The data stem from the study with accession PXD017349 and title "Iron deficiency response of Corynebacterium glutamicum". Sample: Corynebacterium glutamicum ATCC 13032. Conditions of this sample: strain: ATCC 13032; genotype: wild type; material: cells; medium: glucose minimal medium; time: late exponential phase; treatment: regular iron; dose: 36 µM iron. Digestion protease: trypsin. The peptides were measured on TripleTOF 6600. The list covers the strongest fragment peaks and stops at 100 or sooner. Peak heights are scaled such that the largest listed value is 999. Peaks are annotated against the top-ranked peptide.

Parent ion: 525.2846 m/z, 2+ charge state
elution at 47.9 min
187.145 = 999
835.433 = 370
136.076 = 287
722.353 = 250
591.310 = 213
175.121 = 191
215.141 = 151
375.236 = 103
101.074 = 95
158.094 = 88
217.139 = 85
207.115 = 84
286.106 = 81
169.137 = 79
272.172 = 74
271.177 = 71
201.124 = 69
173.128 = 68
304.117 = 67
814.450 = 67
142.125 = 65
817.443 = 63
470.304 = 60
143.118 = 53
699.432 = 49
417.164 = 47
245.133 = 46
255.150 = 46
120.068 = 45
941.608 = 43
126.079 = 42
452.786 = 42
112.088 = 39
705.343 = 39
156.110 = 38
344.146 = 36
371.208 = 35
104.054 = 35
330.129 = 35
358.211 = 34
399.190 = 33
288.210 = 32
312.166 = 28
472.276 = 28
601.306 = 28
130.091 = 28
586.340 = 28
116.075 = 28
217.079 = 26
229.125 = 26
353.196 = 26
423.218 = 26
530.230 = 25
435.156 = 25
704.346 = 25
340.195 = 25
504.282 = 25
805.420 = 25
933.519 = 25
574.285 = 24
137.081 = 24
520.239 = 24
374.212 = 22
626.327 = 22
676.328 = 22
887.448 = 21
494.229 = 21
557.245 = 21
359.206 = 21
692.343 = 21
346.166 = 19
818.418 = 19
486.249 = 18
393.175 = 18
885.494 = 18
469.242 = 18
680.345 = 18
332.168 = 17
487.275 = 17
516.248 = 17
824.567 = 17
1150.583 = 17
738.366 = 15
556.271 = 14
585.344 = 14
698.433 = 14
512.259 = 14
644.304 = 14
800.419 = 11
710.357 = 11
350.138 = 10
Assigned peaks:
a(2)	187.15
y(7)	835.43
y(6)	722.35
y(5)	591.31
y(1)	175.12
b(2)	215.14
y(3)	375.24
y(1)-17	158.09
int LM-28	217.14
int SES-18	286.11
y(2)-17	271.18
int SL	201.12
int SL-28	173.13
int SES	304.12
int LM	245.13
imm(R-17)	112.09
imm(M)	104.05
y(3)-17	358.21
int MSES	435.16
y(6)-18	704.35
y(4)	504.28
y(5)-17	574.29
y(7)-17	818.42
Likeliest peptide: TILMSESLR
Posterior probability: 99%
PTMs: none
Monoisotopic mass: 1048.5587 Da
Precursor error: -3.8 ppm
Matched intensity: 56%
Backbone bonds with an ion: 6 of 8
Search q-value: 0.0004
Measured neutral mass: 1048.555 Da
Order not shown by the fragments: T1-I2, S7-L8